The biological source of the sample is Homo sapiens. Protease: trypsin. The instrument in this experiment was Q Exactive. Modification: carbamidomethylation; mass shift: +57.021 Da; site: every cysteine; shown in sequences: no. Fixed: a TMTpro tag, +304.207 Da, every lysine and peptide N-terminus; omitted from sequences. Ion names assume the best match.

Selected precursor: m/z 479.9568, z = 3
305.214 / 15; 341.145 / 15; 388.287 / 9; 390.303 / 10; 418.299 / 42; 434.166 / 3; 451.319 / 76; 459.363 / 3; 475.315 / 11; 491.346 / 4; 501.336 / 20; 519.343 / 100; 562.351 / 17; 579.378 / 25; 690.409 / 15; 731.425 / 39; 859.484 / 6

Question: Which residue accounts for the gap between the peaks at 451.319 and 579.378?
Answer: With a residue mass of 128.059, glutamine (Q) matches the gap of 128.059.

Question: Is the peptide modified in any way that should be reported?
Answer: No.

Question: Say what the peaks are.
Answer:
whole tag	305.214
int PDQ	341.145
a1	390.303
b1	418.299
y1	451.319
a2	491.346
b2-H2O	501.336
b2	519.343
y2-NH3	562.351
y2	579.378
y3-NH3	690.409
b4	731.425
b5	859.484

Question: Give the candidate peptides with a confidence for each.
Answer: ITPDQQK
Estimated confidence: 99%
Lower-ranked matches: none